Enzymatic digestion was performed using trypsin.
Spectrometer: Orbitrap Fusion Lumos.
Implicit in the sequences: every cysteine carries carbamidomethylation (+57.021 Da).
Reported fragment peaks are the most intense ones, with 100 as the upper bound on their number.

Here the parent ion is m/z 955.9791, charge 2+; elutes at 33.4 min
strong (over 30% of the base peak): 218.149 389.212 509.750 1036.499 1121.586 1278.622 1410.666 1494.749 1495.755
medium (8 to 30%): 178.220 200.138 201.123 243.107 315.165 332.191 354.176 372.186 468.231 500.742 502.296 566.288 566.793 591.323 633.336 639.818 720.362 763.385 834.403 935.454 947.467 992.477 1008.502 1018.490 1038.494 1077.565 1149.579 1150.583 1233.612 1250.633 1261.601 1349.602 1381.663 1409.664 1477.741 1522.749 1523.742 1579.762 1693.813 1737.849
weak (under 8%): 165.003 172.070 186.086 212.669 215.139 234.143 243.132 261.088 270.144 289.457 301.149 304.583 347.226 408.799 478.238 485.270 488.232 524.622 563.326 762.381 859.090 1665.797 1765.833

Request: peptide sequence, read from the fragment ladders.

The precursor is at m/z 955.9791, its charge is 2+, and its neutral mass is 1909.944 Da.

y series read C-terminus first; origin at water plus a proton (19.018):
y2 218.149: +199.131 = possibly A + K
y3 332.191: +114.042 = N
y4 389.212: +57.021 = G
y5 502.296: +113.084 = L/I
y6 633.336: +131.040 = M
y7 762.381: +129.045 = E
y 1077.565: +315.184 = an open gap
Taking the last y ion from MH+ leaves 833.39 = an open gap

Series: b; read from: N-terminus; start: a proton (1.007):
b 478.238: +477.231 = an open gap
b 591.323: +113.085 = L/I
b 720.362: +129.039 = E
b 834.403: +114.041 = N
b 935.454: +101.051 = T
b 1036.499: +101.045 = T
b 1149.579: +113.080 = L/I
b 1278.622: +129.043 = E
b 1409.664: +131.042 = M
b 1522.749: +113.085 = L/I
b 1579.762: +57.013 = G
b 1693.813: +114.051 = N
Step from the last b ion to MH+ less water: 199.13 = possibly A + K

That gives {477.231}LENTTLEMLGN{199.131}; these steps do not settle the rest. Each L may be isoleucine.

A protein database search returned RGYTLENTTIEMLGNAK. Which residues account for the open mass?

RGYT weighs 477.234, for the gap of 477.231.
AK weighs 199.132, for the gap of 199.131.
Calculated mass 1909.957 Da; observed 1909.944 Da.

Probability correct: 99%
Peak assignments: 218.149 [y(2) +AK] | 332.191 [y(3) +N] | 389.212 [y(4) +G] | 502.296 [y(5) +L] | 633.336 [y(6) +M] | 762.381 [y(7) +E] | 1077.565 [y(10) +TTI] | 478.238 [b(4)] | 591.323 [b(5) +L] | 720.362 [b(6) +E] | 834.403 [b(7) +N] | 935.454 [b(8) +T] | 468.231 [b(8)^2] | 1036.499 [b(9) +T] | 1149.579 [b(10) +I] | 1278.622 [b(11) +E] | 639.818 [b(11)^2] | 1409.664 [b(12) +M] | 1522.749 [b(13) +L] | 1579.762 [b(14) +G] | 1693.813 [b(15) +N] | 200.138 [y(2)-H2O] | 201.123 [y(2)-NH3] | 315.165 [y(3)-NH3] | 372.186 [y(4)-NH3] | 485.270 [y(5)-NH3] | 1018.490 [b(9)-H2O] | 509.750 [b(9)-H2O^2] | 566.288 [b(10)-H2O^2] | 1261.601 [b(11)-NH3] | 563.326 [a(5)] | 1008.502 [a(9)] | 1121.586 [a(10)] | 1250.633 [a(11)] | 1381.663 [a(12)] | 1494.749 [a(13)] | 947.467 [precursor-NH3^2] | 172.070 [GN internal] | 186.086 [NA internal] | 215.139 [TL internal] | 243.107 [GNA internal] | 243.132 [LE internal] | 261.088 [EM internal] | 566.793 [b(10)-H2O^2+i] | 1150.583 [b(10)+i] | 1410.666 [b(12)+i] | 1495.755 [a(13)+i] | 1523.742 [b(13)+i]